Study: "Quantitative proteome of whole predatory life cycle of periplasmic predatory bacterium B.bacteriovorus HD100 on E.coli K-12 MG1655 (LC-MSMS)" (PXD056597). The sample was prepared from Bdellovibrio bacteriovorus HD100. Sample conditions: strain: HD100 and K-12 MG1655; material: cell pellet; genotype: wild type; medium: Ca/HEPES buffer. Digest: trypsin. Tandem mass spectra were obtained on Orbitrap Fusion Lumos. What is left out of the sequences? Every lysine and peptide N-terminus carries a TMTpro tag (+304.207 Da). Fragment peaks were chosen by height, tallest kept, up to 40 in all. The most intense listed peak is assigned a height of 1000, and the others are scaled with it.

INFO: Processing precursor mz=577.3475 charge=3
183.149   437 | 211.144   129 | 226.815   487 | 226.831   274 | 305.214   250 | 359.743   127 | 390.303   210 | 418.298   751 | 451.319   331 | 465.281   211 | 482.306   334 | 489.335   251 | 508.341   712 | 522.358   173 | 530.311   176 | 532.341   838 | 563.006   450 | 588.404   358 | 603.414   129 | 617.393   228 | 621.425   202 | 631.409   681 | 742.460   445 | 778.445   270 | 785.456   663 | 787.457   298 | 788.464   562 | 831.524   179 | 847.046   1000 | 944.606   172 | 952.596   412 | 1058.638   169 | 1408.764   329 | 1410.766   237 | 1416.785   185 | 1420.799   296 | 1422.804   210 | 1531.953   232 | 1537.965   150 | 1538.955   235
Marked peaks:
- y4, 482.306
- y6, 742.460
- y8, 952.596
- b1, 418.298
- b2, 532.341
- b3, 631.409
- b4, 778.445
- y4-NH3, 465.281
- a1, 390.303
- a3, 603.414
- whole tag, 305.214
Interpretation: LNVM(+15.99)PIFLPPLR
Posterior probability: 98%
Modifications: oxidation on M4
Precursor mass error: -4.5 ppm
Matched intensity: 33%
Cleavages seen: 6 of 11
Protein match: Acetoacetate metabolism regulatory protein atoC (atoC, Q6MMW8)
Location: 309-320
Species: Bdellovibrio bacteriovorus
Stretches of unproven order: P5-I6, F7-L8, P9-R12